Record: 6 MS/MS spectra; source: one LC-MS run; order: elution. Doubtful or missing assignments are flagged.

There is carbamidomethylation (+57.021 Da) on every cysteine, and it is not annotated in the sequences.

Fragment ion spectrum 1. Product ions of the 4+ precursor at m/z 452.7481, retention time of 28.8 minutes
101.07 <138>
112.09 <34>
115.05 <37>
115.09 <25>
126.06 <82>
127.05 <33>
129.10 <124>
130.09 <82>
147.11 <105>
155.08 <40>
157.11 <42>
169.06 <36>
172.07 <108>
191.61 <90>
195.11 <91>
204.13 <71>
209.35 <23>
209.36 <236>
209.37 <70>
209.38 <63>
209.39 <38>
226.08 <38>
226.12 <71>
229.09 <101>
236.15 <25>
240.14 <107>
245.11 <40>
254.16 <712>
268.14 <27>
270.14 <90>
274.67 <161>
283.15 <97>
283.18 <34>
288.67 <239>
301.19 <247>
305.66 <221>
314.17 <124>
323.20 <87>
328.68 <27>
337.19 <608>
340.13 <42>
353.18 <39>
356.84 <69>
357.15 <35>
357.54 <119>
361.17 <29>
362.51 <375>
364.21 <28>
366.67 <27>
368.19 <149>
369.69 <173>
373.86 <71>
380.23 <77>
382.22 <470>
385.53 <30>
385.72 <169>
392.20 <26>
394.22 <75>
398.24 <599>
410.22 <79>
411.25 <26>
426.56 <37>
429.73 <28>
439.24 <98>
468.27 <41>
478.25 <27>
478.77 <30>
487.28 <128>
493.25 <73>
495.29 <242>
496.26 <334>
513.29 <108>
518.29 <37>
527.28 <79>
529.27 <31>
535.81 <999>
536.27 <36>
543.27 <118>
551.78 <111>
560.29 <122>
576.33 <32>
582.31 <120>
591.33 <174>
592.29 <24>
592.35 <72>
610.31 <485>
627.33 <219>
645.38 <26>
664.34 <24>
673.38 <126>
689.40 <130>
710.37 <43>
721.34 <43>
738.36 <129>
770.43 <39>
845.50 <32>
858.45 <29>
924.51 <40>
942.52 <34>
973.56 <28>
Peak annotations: {"y1 +K": 147.11, "y2 +G": 204.13, "y3 +P": 301.19, "y4 +P": 398.24, "y5 +P": 495.29, "y6 +P": 592.35, "y7 +P": 689.40, "y8 +R": 845.50, "y9 +Q": 973.56, "y9++": 487.28, "y10++ +P": 535.81, "y10+++": 357.54, "b2 +RP": 254.16, "b3 +Q": 382.22, "b3++": 191.61, "b4 +G": 439.24, "b5 +G": 496.26, "b6 +N": 610.31, "b6++": 305.66, "b7 +Q": 738.36, "b7++": 369.69, "b10++ +PQR": 560.29, "b10+++": 373.86, "y1-H2O": 129.10, "y1-NH3": 130.09, "y3-H2O": 283.18, "y4-H2O": 380.23, "y9-NH3++": 478.77, "y11-NH3++": 591.33, "b2-H2O": 236.15, "b3-H2O": 364.21, "b5-H2O": 478.25, "b6-H2O": 592.29, "b7-NH3": 721.34, "b7-NH3++": 361.17, "b10-NH3++": 551.78, "a4": 411.25, "a5": 468.27, "a6": 582.31, "a7": 710.37, "int. GG": 115.05, "int. PG": 155.08, "int. GN": 172.07, "int. PP": 195.11, "int. PQ": 226.12, "int. GGN": 229.09, "int. QGGN": 357.15, "int. PQRPP": 576.33, "int. PQRPPP": 673.38, "immonium Q": 101.07, "immonium R-NH3": 112.09}
Best match: RPQGGNQPQRPPPPPGK - firm

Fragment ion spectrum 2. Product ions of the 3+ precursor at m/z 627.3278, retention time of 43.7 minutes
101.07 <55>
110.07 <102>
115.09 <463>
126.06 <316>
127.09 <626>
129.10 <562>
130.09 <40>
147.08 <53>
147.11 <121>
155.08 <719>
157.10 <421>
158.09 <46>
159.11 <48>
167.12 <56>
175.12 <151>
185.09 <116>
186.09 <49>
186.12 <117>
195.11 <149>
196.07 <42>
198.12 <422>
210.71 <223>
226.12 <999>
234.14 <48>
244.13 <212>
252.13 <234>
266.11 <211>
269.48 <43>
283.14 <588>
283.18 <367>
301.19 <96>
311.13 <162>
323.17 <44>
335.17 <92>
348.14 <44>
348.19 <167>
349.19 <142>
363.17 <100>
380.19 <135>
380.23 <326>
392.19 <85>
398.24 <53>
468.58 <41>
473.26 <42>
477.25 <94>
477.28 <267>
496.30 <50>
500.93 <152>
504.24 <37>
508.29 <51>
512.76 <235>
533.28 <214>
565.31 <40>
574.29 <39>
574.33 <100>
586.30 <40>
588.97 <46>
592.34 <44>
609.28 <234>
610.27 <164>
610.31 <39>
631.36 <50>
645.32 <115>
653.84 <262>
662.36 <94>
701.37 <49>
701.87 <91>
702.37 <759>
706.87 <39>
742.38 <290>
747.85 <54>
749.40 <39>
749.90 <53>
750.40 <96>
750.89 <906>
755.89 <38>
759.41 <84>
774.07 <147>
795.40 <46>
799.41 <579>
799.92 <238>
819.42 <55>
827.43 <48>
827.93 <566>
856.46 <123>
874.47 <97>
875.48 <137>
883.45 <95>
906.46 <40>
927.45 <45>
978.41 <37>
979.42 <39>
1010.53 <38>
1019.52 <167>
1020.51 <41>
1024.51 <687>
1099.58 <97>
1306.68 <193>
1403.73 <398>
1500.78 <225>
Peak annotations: {"y1 +K": 147.11, "y2 +S": 234.14, "y4 +GG": 348.19, "y7 +PAQ[+0.9840]": 645.32, "y8 +P": 742.38, "y10 +QG": 927.45, "y11 +P": 1024.51, "y11++": 512.76, "y14 +PGK": 1306.68, "y14++": 653.84, "y16 +PP": 1500.78, "y16++": 750.89, "y17+++ +P": 533.28, "y18++ +G": 827.93, "b2 +PQ": 226.12, "b3 +G": 283.14, "b4 +P": 380.19, "b5 +P": 477.25, "b6 +P": 574.29, "b9 +PGK": 856.46, "b15": 1403.73, "b15++": 702.37, "b17++ +Q[+0.9840]G": 795.40, "y1-H2O": 129.10, "y1-NH3": 130.09, "y11-NH3++": 504.24, "y18-NH3++": 819.42, "y19-NH3++": 883.45, "b3-NH3": 266.11, "b4-NH3": 363.17, "a2": 198.12, "int. GP-CO": 127.09, "int. GP": 155.08, "int. QG-CO": 158.09, "int. PP-CO": 167.12, "int. QG": 186.09, "int. GK": 186.12, "int. PP": 195.11, "int. GPP": 252.13, "int. PGK": 283.18, "int. GPPA": 323.17, "int. GPPP": 349.19, "int. PPGK": 380.23, "int. PPPGK": 477.28, "int. PGKPQ": 508.29, "int. PGKPQG": 565.31, "int. PPPPGK": 574.33, "immonium Q": 101.07}
Best match: PQGPPPPGKPQGPPAQ[+0.9840]GGSK - firm

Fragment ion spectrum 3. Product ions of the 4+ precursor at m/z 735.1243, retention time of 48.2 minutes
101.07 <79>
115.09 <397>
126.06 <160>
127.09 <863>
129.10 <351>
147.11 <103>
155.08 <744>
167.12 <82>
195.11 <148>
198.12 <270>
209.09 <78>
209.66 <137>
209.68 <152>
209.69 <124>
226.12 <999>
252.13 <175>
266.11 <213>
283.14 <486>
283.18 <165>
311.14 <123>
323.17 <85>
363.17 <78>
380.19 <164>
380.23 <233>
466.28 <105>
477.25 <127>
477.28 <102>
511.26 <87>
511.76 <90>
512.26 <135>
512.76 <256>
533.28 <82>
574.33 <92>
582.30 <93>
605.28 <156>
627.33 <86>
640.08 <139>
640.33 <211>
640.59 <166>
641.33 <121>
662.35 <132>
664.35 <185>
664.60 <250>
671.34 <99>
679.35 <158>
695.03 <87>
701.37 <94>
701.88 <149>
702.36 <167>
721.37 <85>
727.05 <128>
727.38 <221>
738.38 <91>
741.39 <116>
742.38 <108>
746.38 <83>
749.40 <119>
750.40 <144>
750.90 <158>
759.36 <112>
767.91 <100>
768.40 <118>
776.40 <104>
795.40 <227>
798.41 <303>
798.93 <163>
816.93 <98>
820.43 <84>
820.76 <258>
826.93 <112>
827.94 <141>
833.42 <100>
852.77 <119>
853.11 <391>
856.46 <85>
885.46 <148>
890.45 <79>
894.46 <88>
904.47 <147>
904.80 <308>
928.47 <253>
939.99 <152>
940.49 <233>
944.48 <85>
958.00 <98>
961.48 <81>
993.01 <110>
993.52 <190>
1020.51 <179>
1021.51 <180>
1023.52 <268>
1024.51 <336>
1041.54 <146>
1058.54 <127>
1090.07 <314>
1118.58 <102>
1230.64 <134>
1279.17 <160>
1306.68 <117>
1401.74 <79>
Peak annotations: {"y1 +K": 147.11, "y8": 741.39, "y9 +G": 798.41, "y11 +PQ": 1023.52, "y11++": 512.26, "y15++": 701.88, "y16++ +P": 750.40, "y17++ +P": 798.93, "y20++ +PQ[+0.9840]G": 940.49, "y20+++": 627.33, "y23++ +GNK": 1090.07, "y23+++": 727.05, "y24++ +G": 1118.58, "y28++++": 664.60, "y29+++ +G": 904.80, "b2 +PQ": 226.12, "b3 +G": 283.14, "b4 +P": 380.19, "b5 +P": 477.25, "b7 +PQ": 702.36, "b11": 1058.54, "b14++ +PQ[+0.9840]G": 671.34, "b20++": 958.00, "y1-H2O": 129.10, "b2-NH3": 209.09, "b3-NH3": 266.11, "b4-NH3": 363.17, "a2": 198.12, "int. GPP": 252.13, "int. PGK": 283.18, "int. PPQ": 323.17, "int. PPGK": 380.23, "int. PPPGK": 477.28, "int. PPPPGK": 574.33, "int. PQGGNK": 582.30, "immonium Q": 101.07, "y23+++ M+1": 727.38, "y16++ M+1": 750.90}
Best match: PQGPPPQGGNKPQ[+0.9840]GPPPPGKPQGPPAQGGSK - fair / PQGPPPQGGN[+0.9840]KPQGPPPPGKPQGPPAQGGSK - speculative
The fragments leave the site open.

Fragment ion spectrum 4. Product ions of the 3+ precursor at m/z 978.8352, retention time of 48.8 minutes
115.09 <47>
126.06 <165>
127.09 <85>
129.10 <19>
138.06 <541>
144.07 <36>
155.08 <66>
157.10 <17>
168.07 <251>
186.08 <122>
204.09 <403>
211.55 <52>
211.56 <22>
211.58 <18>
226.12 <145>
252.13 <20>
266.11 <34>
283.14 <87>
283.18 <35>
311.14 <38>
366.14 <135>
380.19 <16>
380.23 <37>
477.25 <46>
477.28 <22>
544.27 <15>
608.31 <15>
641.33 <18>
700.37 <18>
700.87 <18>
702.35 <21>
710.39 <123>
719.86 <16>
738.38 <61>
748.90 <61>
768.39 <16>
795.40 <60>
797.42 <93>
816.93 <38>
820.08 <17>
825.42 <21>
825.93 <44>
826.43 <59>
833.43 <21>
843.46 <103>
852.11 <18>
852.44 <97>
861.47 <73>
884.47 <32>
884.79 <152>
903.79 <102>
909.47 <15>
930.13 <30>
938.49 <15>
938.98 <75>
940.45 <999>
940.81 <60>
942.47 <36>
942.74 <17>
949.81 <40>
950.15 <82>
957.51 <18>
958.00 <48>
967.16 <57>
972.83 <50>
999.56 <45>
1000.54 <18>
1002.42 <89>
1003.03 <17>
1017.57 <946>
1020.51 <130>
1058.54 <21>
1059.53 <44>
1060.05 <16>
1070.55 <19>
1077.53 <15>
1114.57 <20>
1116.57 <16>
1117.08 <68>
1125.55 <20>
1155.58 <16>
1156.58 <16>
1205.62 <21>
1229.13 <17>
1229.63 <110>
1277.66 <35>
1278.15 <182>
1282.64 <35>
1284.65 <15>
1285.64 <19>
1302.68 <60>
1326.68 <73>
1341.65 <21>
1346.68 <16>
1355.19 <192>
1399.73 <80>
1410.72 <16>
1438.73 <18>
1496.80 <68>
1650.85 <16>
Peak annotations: {"y5": 544.27, "y6 +P": 641.33, "y7 +P": 738.38, "y8 +G": 795.40, "y10 +PQ": 1020.51, "y12 +GK": 1205.62, "y13 +P": 1302.68, "y14 +P": 1399.73, "y14++": 700.37, "y15 +P": 1496.80, "y15++": 748.90, "y16++ +P": 797.42, "y17 +G": 1650.85, "y17++": 825.93, "y19++ +PQ[+0.9840]": 938.98, "y20++ +K": 1003.03, "y21++ +N": 1060.05, "y23++ +GG": 1117.08, "y25++ +PQ": 1229.63, "y26++ +P": 1278.15, "y27++ +P": 1326.68, "y27+++": 884.79, "y28++ +G": 1355.19, "y28+++": 903.79, "b2 +PQ": 226.12, "b3 +G": 283.14, "b4 +P": 380.19, "b5 +P": 477.25, "b7 +PQ": 702.35, "b11": 1058.54, "b12 +P": 1155.58, "b13 +Q[+0.9840]": 1284.65, "b14 +G": 1341.65, "b15 +P": 1438.73, "b15++": 719.86, "b16++ +P": 768.39, "b20++": 958.00, "b22++ +PQ": 1070.55, "y1-H2O": 129.10, "y17-H2O++": 816.93, "y28-NH3++": 1346.68, "y29-NH3++": 1410.72, "b3-NH3": 266.11, "p-H2O+++": 972.83, "int. GPP": 252.13, "int. PGK": 283.18, "int. PPGK": 380.23, "int. PPPGK": 477.28, "y14++ M+1": 700.87, "y17++ M+1": 826.43, "b12 M+1": 1156.58}
Best match: PQGPPPQGGNKPQ[+0.9840]GPPPPGKPQGPPPQGDK - fair / PQGPPPQGGN[+0.9840]KPQGPPPPGKPQGPPPQGDK - speculative
The fragments leave the site open.

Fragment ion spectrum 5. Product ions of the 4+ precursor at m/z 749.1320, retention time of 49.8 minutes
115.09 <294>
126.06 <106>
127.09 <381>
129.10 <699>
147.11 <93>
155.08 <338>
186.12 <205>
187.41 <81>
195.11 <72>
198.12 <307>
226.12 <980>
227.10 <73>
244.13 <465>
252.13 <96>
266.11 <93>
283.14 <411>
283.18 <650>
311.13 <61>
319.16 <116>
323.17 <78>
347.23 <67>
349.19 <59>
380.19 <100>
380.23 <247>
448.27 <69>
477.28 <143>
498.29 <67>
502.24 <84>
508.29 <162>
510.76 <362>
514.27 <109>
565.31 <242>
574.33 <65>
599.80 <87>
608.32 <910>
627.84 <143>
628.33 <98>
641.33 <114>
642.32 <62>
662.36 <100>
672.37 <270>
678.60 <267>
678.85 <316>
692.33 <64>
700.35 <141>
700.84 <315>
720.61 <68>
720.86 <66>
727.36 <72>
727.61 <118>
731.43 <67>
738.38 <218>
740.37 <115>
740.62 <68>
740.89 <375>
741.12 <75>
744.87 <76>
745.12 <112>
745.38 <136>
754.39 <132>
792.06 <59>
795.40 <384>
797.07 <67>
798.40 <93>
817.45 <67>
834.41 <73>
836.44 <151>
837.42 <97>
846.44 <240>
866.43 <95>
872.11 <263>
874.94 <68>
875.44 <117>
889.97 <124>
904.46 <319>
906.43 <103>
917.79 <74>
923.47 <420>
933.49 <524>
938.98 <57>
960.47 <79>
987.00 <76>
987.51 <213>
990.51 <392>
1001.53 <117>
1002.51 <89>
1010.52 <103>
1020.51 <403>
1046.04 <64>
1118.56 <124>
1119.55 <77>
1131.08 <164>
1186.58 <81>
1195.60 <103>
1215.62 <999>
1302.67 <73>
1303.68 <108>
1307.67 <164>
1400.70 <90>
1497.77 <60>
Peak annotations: {"y1 +K": 147.11, "y3 +GD": 319.16, "y6 +PPQ": 641.33, "y7 +P": 738.38, "y8 +G": 795.40, "y9 +Q": 923.47, "y10 +P": 1020.51, "y10++": 510.76, "y13 +PGK": 1302.67, "y19++": 938.98, "y23++": 1131.08, "y23+++": 754.39, "y24+++ +Q": 797.07, "y26++ +PQ": 1307.67, "y26+++": 872.11, "y27+++ +P": 904.46, "y27++++": 678.60, "b2 +PQ": 226.12, "b3 +G": 283.14, "b4 +P": 380.19, "b14++": 700.84, "b20++": 987.51, "y1-H2O": 129.10, "y2-H2O": 244.13, "y9-NH3": 906.43, "y10-H2O": 1002.51, "y10-NH3++": 502.24, "y24-NH3++": 1186.58, "b3-NH3": 266.11, "b14-NH3++": 692.33, "a2": 198.12, "p-NH3++++": 744.87, "int. GPP": 252.13, "int. PGK": 283.18, "int. PPQ": 323.17, "int. GPPP": 349.19, "int. PPGK": 380.23, "int. PPPGK": 477.28, "int. PGKPQ": 508.29, "int. PGKPQG": 565.31, "int. PPPPGK": 574.33, "y27++++ M+1": 678.85, "p-NH3++++ M+1": 745.12, "p-NH3++++ M+2": 745.38, "y13 M+1": 1303.68}
Best match: PQGPPQQGGNRPQ[+0.9840]GPPPPGKPQGPPPQGDK - fair / PQGPPQQGGN[+0.9840]RPQGPPPPGKPQGPPPQGDK - speculative
The fragments leave the site open.

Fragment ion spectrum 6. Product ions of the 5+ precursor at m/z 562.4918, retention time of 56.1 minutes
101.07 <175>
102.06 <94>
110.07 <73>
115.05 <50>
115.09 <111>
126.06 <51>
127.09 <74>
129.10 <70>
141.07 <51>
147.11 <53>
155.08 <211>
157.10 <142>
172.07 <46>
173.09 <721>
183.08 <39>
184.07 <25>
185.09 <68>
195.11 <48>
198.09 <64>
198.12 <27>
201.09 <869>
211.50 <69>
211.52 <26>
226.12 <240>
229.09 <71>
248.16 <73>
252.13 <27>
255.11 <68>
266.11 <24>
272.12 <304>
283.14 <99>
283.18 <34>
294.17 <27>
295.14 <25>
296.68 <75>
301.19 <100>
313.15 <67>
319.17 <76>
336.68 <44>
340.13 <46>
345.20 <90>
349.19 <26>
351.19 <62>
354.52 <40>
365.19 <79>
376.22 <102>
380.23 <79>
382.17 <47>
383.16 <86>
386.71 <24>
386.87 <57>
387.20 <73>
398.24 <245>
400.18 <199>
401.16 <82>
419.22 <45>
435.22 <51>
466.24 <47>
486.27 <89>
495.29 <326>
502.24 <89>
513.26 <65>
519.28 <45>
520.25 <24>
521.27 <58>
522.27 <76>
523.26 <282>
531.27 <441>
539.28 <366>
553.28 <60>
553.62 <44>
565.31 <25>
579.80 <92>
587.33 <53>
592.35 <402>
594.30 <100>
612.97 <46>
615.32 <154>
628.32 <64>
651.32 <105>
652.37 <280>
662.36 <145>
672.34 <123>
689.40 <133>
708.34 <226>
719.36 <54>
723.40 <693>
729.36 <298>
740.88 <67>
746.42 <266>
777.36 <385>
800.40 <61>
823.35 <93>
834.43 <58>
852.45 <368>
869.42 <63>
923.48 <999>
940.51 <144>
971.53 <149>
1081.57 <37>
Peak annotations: {"y1 +K": 147.11, "y3 +PG": 301.19, "y4 +P": 398.24, "y5 +P": 495.29, "y6 +P": 592.35, "y6++": 296.68, "y7 +P": 689.40, "y7++": 345.20, "y8 +G": 746.42, "y10 +PQ": 971.53, "y10++": 486.27, "b2 +SP": 185.09, "b3 +Q": 313.15, "b4 +S": 400.18, "b11++": 531.27, "b12++ +P": 579.80, "b13++ +P": 628.32, "b15++ +PQ": 740.88, "y1-H2O": 129.10, "y3-H2O": 283.18, "y4-H2O": 380.23, "b3-H2O": 295.14, "b4-H2O": 382.17, "b4-NH3": 383.16, "b11-H2O++": 522.27, "a2": 157.10, "int. GGN": 229.09, "int. PPG": 252.13, "int. PQG": 283.14, "int. GPPP": 349.19, "int. PGKPQG": 565.31, "immonium Q": 101.07}
Best match: SPQSPPGKPQGPPPQGGNQPQGPPPPPGK with an M+1 precursor - good

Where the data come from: In terms of species, the sample is from Homo sapiens. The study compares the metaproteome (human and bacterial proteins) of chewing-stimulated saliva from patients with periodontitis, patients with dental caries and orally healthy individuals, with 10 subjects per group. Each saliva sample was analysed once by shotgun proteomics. Digested with trypsin. Method used for fragmentation: HCD.